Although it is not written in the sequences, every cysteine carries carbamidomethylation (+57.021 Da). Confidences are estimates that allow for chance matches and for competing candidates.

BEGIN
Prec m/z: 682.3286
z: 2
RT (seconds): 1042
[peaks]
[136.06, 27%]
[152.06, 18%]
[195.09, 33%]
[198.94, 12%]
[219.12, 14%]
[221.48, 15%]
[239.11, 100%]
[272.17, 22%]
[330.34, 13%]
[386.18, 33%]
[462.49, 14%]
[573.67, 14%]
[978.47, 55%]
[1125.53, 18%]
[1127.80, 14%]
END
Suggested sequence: THFPQQESHPR
How sure: 0.90
Bonds covered: 3 of 10; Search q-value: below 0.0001; Protein match: Glutamate decarboxylase (gadB, B4EWN7); Observed mass: 1362.643 Da; Residues whose order the peaks leave open: T1-H2, P4-H9, P10-R11
Peaks accounted for: 239.11 [b2], 272.17 [y2], 386.18 [b3], 978.47 [y8], 1125.53 [y9]

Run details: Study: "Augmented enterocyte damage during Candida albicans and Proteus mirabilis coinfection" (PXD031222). The study covers Candida albicans and Proteus mirabilis HI4320. The sample was digested using trypsin. Instrument = Q Exactive HF.